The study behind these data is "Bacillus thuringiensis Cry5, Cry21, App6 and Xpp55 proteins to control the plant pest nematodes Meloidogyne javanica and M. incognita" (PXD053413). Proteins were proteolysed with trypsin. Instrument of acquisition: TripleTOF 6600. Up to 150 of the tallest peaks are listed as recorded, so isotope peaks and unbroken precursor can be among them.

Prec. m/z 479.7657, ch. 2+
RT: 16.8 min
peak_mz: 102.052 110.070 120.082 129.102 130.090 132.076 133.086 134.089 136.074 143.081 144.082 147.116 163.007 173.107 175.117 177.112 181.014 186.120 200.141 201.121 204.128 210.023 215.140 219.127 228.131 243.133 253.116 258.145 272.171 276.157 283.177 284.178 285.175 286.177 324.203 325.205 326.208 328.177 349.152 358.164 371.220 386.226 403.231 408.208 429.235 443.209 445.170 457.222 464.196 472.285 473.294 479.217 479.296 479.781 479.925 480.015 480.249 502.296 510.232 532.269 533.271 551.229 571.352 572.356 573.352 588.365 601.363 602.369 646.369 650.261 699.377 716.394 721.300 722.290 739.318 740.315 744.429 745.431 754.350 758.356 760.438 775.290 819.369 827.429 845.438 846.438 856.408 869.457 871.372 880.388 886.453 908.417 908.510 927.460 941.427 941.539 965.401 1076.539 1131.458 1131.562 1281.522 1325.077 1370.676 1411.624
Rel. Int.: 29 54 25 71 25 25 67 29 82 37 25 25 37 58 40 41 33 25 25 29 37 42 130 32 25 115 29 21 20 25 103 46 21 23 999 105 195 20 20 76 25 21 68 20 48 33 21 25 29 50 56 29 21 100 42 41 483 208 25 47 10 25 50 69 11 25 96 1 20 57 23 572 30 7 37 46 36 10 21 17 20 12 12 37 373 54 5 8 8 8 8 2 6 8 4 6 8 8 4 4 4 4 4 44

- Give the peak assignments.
  175.12 -> y1, 215.14 -> a2, 243.13 -> b2, 358.16 -> b3, 403.23 -> y3, 429.24 -> a4, 457.22 -> b4, 502.30 -> y4, 601.36 -> y5, 602.37 -> y5 isotope, 699.38 -> y6-NH3, 716.39 -> y6, 827.43 -> y7-H2O, 845.44 -> y7, 846.44 -> y7 isotope

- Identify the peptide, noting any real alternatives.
  IEDVVVER
Assignment confidence: confident

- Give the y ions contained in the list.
  y1, y3, y4, y5, y6 and y7.

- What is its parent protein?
  Serine protein kinase (BF38_1798, A0A0B5XK51), residues 182 to 189 (other genes whose proteins hold it: 5).